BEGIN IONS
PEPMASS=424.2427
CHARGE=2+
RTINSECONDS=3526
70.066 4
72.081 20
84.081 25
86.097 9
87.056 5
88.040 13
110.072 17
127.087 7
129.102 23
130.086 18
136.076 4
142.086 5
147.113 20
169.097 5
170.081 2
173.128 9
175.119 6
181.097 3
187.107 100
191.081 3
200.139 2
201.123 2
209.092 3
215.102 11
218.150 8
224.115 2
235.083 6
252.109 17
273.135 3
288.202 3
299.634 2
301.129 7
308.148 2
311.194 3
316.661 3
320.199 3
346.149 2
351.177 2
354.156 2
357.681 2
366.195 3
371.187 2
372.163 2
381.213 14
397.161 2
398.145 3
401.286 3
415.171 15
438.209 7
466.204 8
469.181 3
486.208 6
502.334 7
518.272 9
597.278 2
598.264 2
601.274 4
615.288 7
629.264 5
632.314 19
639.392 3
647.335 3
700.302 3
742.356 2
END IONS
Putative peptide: (pyro)-QPHTILR 90%
Modified residues: cyclisation to pyroglutamate on the N-terminus
Monoisotopic mass: 846.4712 Da
Precursor mass error: -0.4 ppm
Explained intensity: 13%
Bond coverage: 5 of 6
From protein: Synaptogyrin-1 (Syngr1, O55100)
Protein positions: 23-29
Protein's organism: Mus musculus
Order not fixed by the main ion series: Q1-P2
Identified fragments: immonium P (70.066), immonium L/I (86.097), immonium H (110.072), y(1)+ (175.119), a(2)+ (181.097), b(2)-H2O+ (191.081), b(2)+ (209.092), y(2)+ (288.202), y(5)-H2O++ (311.194), y(5)++ (320.199), b(3)+ (346.149), y(3)+ (401.286), y(4)+ (502.334), y(5)+ (639.392)

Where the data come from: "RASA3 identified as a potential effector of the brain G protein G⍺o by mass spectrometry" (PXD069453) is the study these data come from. The biological material was derived from Mus musculus. Sample conditions: material: whole brain lysate immunoprecipitate; treatment: anti-Gαo IP, GDP; dose: 100 µM nucleotide; extract: gel plug in-gel tryptic digest. For digestion, trypsin was used. Acquired on Q Exactive Plus with HCD.